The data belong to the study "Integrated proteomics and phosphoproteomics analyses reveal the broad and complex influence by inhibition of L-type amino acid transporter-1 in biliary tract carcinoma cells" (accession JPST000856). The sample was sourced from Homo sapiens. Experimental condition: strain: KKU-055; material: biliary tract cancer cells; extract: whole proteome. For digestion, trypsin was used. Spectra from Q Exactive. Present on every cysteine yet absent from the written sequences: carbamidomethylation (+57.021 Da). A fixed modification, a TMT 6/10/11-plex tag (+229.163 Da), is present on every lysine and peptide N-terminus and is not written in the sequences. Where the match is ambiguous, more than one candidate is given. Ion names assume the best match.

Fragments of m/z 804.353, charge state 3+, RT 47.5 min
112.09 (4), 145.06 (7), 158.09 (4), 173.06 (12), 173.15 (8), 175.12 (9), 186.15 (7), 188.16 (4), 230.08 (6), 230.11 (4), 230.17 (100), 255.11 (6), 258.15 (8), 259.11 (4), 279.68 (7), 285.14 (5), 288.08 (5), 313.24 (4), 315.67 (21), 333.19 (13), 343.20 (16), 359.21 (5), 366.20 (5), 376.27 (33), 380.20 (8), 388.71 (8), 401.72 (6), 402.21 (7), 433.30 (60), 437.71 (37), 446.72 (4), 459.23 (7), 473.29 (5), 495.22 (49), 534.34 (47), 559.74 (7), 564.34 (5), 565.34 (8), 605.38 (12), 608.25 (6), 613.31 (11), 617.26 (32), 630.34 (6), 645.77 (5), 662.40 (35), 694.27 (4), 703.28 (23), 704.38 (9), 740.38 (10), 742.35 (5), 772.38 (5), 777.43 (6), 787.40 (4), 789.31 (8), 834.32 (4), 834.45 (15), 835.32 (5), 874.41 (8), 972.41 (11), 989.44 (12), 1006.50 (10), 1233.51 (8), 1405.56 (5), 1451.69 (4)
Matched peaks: 376.27 = y1 +K | 433.30 = y2 +G | 534.34 = y3 +T | 605.38 = y4 +A | 662.40 = y5 +G | 777.43 = y6 +D | 834.45 = y7 +G | 1006.50 = y9 +GD | 359.21 = b1 +E | 630.34 = b3 +RD | 315.67 = b3^2 | 380.20 = b4^2 +E | 874.41 = b5 +D | 437.71 = b5^2 | 989.44 = b6 +D | 495.22 = b6^2 | 559.74 = b7^2 +E | 1233.51 = b8 +D | 617.26 = b8^2 | 645.77 = b9^2 +G | 1405.56 = b10 +D | 703.28 = b10^2 | 789.31 = b12^2 +GD | 613.31 = b3-NH3 | 742.35 = b4-NH3 | 972.41 = b6-NH3 | 608.25 = b8-H2O^2 | 694.27 = b10-H2O^2 | 145.06 = int DG-CO | 173.06 = int DG | 230.08 = int GDG | 230.11 = int GAT | 288.08 = int DGD | 112.09 = imm R-NH3 | 230.17 = whole tag
Match: ERDEDDEDGDGDGDGATGK
Confidence: near certain, 99%
Formula: C88[13C]8H149N25[15N]2O45
Matched intensity: 77%
Bond coverage: 16 of 18
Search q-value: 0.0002
Organism: Homo sapiens
Measured neutral mass: 2410.037 Da